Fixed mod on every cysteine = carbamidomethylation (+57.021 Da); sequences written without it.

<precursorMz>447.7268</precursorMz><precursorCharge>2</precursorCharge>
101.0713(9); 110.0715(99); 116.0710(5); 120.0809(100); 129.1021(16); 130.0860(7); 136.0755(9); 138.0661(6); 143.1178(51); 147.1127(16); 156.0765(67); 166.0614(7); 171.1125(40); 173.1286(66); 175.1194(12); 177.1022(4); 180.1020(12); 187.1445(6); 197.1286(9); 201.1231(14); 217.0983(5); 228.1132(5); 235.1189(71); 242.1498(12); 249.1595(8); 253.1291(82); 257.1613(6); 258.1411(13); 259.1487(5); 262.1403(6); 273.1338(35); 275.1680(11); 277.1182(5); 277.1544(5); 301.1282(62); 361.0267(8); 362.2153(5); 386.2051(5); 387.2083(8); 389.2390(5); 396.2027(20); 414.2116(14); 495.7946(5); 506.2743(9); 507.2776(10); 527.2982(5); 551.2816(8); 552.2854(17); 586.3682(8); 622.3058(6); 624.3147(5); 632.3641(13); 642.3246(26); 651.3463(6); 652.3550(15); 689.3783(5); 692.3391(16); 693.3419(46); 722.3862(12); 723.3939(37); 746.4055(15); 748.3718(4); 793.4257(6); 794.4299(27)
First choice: HYILDPH (95%)
Calculated mass: 893.4396 Da; Mass error: -0.6 ppm; Bond coverage: 5 of 6; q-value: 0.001; Residues the ladder does not order: H1-Y2
Labelled peaks: 110.0715 imm(H) | 253.1291 y2+ | 235.1189 y2-H2O+ | 156.0765 y1+ | 301.1282 b2+ | 273.1338 a2+ | 642.3246 b5+ | 396.2027 b3-H2O+ | 414.2116 b3+ | 136.0755 imm(Y) | 138.0661 y1-H2O+ | 527.2982 b4+ | 624.3147 b5-H2O+

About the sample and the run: Protein digestion was performed with trypsin. MS/MS fragmentation: HCD.